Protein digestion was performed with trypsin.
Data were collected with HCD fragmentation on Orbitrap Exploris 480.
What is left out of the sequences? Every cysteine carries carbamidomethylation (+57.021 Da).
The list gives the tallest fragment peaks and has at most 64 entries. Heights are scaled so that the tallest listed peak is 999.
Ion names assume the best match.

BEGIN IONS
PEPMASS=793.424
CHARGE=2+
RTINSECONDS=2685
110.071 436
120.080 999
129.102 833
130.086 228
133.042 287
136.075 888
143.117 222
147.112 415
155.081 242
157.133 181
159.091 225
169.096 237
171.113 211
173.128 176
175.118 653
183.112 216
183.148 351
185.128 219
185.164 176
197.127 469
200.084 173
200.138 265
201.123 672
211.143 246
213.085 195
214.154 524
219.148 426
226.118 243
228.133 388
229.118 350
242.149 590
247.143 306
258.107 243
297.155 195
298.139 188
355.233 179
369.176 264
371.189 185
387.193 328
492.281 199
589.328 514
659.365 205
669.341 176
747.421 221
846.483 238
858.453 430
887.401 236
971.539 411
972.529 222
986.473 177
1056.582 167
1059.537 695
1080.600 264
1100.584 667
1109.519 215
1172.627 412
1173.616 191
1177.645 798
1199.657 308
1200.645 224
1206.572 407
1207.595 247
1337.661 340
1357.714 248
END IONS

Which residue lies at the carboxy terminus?
Arginine, symbol R.

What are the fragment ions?
immonium Y = 136.075, a2 = 201.123, y9 = 1100.584, y1 = 175.118, immonium H = 110.071, y7 = 858.453, y8 = 971.539, b2 = 229.118, b4 = 387.193, y10 = 1199.657, b4-H2O = 369.176, y12 = 1357.714, y5 = 659.365, b3-H2O = 298.139

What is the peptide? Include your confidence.
EVSAVELAQHYLAR
Certainty: almost certain

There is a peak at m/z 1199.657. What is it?
m/z 1199.657 is due to y10, that is, the last 10 residues (VELAQHYLAR), charge 1+.